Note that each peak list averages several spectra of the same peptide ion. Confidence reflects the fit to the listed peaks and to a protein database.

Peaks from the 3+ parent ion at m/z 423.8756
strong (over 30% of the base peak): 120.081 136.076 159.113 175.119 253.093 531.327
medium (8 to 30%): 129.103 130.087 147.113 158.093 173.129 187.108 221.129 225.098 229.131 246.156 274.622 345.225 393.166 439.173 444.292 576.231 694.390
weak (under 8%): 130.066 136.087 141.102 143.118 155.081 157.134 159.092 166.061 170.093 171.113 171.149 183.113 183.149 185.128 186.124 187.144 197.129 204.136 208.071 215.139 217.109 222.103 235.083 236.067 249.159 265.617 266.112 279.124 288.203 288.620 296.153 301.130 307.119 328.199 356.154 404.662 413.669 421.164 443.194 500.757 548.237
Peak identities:
175.119 → y1 +R
246.156 → y2 +A
345.225 → y3 +V
444.292 → y4 +V
531.327 → y5 +S
694.390 → y6 +Y
253.093 → b2 +DH
439.173 → b3 +W
576.231 → b4 +H
288.620 → b4^2+
413.669 → b6^2+ +YS
158.093 → y1-NH3
229.131 → y2-NH3
328.199 → y3-NH3
500.757 → y8-NH3^2+
235.083 → b2-H2O
421.164 → b3-H2O
404.662 → b6-H2O^2+
225.098 → a2
548.237 → a4
143.118 → VA-CO internal
159.113 → SV-CO internal
171.113 → VA internal
187.108 → SV internal
301.130 → HY internal
136.076 → Imm-Y
159.092 → Imm-W
Candidate: DHWHYSVVAR
Chance of being right: 99%
PTMs: none | Formula: C58H80N18O15 | Calculated monoisotopic mass: 1268.6051 Da | Bonds covered: 8 of 9 | Order not fixed by the main ion series: D1-H2

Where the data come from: Sample source (organism): Escherichia coli. Fragmentation method: HCD.